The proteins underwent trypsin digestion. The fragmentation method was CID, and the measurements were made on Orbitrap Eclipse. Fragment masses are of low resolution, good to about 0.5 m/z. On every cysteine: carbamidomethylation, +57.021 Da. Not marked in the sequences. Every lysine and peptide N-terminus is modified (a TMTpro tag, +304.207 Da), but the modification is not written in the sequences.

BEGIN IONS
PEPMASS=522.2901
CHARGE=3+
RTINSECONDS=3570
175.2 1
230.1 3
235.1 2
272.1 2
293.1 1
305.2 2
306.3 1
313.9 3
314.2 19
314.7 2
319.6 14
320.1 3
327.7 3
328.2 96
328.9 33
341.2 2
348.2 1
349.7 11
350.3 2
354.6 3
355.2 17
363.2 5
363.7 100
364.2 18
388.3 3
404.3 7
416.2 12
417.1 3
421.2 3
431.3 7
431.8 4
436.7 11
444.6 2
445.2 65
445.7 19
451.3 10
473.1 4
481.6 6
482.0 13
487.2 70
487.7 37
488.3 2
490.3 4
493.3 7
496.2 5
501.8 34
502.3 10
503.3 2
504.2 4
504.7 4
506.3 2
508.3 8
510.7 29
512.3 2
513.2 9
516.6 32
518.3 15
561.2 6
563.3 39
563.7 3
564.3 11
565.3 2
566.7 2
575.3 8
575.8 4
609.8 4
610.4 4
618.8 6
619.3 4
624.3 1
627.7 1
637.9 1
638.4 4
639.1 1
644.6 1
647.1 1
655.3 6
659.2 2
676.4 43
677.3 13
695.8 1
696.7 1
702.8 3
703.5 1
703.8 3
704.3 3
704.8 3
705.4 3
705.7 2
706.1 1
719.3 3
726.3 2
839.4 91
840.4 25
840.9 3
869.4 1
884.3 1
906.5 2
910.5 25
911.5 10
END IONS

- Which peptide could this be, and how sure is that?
  VNHAYLFSGPR (0.99)

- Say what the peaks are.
  363.7 (b4^2); 328.2 (b3^2); 839.4 (y7); 445.2 (b5^2); 676.4 (y6); 563.3 (y5); 501.8 (b6^2); 516.6 (p-H2O^3); 910.5 (y8); 840.4 (y7+i); 518.3 (b2); 677.3 (y6+i); 416.2 (y4); 436.7 (b5-NH3^2 or b5-H2O^2); 911.5 (y8+i); 575.3 (b7^2); 404.3 (b1); 618.8 (b8^2); 655.3 (b3); 490.3 (a2); 417.1 (y4+i)